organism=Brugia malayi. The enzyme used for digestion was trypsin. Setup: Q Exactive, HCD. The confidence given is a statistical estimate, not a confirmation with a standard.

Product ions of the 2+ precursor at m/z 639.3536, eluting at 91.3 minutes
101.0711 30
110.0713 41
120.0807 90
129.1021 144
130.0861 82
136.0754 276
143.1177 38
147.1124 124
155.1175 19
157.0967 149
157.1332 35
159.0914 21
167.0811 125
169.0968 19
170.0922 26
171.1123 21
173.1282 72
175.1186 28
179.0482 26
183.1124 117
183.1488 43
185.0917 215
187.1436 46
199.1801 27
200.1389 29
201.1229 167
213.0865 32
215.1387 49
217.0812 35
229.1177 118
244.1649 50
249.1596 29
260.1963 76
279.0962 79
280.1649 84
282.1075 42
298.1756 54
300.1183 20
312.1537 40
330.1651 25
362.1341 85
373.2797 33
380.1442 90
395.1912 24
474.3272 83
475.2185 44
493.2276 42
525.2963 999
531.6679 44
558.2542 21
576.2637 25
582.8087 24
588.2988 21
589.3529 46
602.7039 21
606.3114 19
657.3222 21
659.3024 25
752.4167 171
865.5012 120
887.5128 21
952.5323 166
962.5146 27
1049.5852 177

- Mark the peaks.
  147.11,y1 +K
260.20,y2 +L
373.28,y3 +L
474.33,y4 +T
589.35,y5 +D
752.42,y6 +Y
865.50,y7 +I
952.53,y8 +S
1049.59,y9 +P
525.30,y9++
582.81,y10++ +D
229.12,b2 +LD
129.10,y1-H2O
130.09,y1-NH3
395.19,b4-H2O
201.12,a2
298.18,a3
157.10,int PS-CO
167.08,int PS-H2O
185.09,int PS
187.14,int TL-CO
213.09,int DP
215.14,int TL
217.08,int DT
279.10,int YD
282.11,int DPS-H2O
300.12,int DPS
312.15,int DTL-H2O
330.17,int DTL
362.13,int YDT-H2O
380.14,int YDT
493.23,int IYDT
576.26,int PSIYD
136.08,immonium Y

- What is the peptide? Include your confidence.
  LDPSIYDTLLK - 0.99

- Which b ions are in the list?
  b2.

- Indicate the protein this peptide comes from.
  RuvB-like helicase (Bma-ruvb-1, A0A1P6BMC2), residues 194 to 204.

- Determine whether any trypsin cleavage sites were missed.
  No, none.